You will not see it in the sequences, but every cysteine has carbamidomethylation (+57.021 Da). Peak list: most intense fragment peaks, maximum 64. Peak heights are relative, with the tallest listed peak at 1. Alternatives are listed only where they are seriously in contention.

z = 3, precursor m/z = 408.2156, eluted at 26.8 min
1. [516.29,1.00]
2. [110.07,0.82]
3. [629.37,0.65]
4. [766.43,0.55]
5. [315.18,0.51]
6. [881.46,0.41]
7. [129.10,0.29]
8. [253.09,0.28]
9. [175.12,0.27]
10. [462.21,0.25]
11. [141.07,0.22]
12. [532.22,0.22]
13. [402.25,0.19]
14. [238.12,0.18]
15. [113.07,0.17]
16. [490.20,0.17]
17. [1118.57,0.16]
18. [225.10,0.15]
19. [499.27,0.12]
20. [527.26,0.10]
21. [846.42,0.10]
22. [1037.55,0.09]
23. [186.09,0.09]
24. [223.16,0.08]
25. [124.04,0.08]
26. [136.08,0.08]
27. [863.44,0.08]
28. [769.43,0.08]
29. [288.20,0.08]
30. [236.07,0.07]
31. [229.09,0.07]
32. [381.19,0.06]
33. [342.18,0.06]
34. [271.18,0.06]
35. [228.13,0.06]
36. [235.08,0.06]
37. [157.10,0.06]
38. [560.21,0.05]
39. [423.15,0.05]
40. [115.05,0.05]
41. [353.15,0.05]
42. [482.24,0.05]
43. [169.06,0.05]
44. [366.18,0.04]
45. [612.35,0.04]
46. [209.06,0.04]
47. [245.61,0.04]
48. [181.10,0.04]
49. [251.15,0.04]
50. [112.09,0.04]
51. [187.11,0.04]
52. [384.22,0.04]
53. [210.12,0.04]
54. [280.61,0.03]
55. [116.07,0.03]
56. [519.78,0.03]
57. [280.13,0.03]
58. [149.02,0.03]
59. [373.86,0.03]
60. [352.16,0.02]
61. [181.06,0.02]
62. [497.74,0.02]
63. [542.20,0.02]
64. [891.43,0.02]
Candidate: NAGVDHINNLR (prob. 99%)
PTMs: none; Elemental formula: C50H83N19O17; Calculated mass: 1221.6214 Da; Precursor error: +2.9 ppm; Explained intensity: 63%; Backbone bonds with an ion: 8 of 10; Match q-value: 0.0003; Precursor neutral mass: 1221.625 Da
Matched peaks:
110.07,imm H
112.09,imm R-NH3
129.10,internal-GV-CO
157.10,internal-GV
169.06,b2-NH3+
175.12,y1+
186.09,b2+
223.16,internal-HI-CO
225.10,b3-H2O+
228.13,internal-IN
229.09,internal-NN
251.15,internal-HI
253.09,internal-DH
271.18,y2-NH3+
288.20,y2+
342.18,b4+
352.16,internal-VDH
366.18,internal-DHI
402.25,y3+
499.27,y4-NH3+
516.29,y4+
612.35,y5-NH3+
629.37,y5+
766.43,y6+
863.44,y7-H2O+
881.46,y7+
1037.55,y9+

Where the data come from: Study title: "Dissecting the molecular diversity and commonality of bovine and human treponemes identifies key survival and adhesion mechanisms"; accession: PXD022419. Recorded for this sample: organism: Treponema pedis; material: cell pellet. Digestion enzyme: trypsin. Source instrument: Q Exactive.